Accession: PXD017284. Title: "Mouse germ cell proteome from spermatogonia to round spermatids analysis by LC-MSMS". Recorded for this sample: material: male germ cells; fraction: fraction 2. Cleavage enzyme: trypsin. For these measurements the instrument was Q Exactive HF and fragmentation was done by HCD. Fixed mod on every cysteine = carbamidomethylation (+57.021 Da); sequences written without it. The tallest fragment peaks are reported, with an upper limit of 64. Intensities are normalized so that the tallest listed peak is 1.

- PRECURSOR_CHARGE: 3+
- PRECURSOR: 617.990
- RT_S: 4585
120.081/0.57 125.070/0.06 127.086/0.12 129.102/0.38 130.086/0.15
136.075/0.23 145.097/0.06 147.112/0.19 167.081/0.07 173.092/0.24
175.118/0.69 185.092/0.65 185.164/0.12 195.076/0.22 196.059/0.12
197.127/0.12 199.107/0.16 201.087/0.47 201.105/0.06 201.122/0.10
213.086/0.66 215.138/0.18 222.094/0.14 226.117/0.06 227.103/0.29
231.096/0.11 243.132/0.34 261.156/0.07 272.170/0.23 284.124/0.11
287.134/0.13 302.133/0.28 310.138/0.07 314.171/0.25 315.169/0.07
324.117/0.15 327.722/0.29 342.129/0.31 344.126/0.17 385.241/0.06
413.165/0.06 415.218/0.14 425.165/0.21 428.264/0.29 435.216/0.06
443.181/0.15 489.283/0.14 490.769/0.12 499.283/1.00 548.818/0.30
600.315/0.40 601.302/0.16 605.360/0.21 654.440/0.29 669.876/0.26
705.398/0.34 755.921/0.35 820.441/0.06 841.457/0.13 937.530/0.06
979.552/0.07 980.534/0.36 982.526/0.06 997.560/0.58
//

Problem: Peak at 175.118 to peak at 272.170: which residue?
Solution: Measured gap 97.052 versus residue mass 97.053: a match to proline (P).

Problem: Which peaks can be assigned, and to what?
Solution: 175.118 [y1], 272.170 [y2], 654.440 [y5], 327.722 [y5^2], 385.241 [y6^2], 997.560 [y8], 499.283 [y8^2], 548.818 [y9^2], 605.360 [y10^2], 669.876 [y11^2], 705.398 [y12^2], 755.921 [y13^2], 820.441 [y14^2], 213.086 [b2], 342.129 [b3], 443.181 [b4], 979.552 [y8-18], 980.534 [y8-17], 490.769 [y8-17^2], 195.076 [b2-18], 324.117 [b3-18], 425.165 [b4-18], 185.092 [a2], 145.097 [TA-28 internal], 173.092 [TA internal], 197.127 [VP internal], 199.107 [PE-28 internal], 201.087 [AE internal], 215.138 [EL-28 internal], 227.103 [PE internal], 231.096 [ET internal], 243.132 [EL internal], 284.124 [ETA-18 internal], 302.133 [ETA internal], 314.171 [AEL internal], 344.126 [PMD internal], 415.218 [TAEL internal]

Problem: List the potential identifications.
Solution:
1) DPETAELVPMDLIRPR (99%)

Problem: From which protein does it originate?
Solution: Centromere protein C (Cenpc, P49452), residues 792 to 807.

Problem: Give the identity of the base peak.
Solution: The annotation at m/z 499.283 is y8^2, which stands for the last 8 residues (PMDLIRPR), charge 2+.

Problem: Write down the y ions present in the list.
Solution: y1, y2, y5, y6, y8, y9, y10, y11, y12, y13 and y14.